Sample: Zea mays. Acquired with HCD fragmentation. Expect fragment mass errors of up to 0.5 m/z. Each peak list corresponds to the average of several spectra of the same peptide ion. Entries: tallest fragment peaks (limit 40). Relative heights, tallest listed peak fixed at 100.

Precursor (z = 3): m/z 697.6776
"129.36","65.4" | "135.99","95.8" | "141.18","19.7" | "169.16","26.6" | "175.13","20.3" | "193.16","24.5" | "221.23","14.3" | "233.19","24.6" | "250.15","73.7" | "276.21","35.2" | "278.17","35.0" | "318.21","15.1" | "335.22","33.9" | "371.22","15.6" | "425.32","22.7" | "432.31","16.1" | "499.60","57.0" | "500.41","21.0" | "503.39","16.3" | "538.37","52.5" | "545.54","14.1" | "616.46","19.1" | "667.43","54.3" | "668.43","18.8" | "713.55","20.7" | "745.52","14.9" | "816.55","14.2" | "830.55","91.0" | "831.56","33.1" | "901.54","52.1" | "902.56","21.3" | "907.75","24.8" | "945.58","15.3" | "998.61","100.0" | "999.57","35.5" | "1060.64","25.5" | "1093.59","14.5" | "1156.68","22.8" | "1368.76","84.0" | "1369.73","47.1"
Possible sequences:
1) NYGLFKPDGTPAYELSYR, probability 99%
Intensity explained: 71%
Backbone bonds with an ion: 11 of 17
What each peak is: {"175.13": "y1", "425.32": "y3", "538.37": "y4", "667.43": "y5", "830.55": "y6", "901.54": "y7", "998.61": "y8", "1156.68": "y10", "1368.76": "y12", "907.75": "y16++", "278.17": "b2", "335.22": "b3", "1093.59": "b10", "318.21": "b3-NH3", "250.15": "a2", "499.60": "y13+++ or y8++", "135.99": "Imm-Y", "668.43": "y5 13C", "831.56": "y6 13C", "902.56": "y7 13C", "999.57": "y8 13C", "1369.73": "y12 13C"}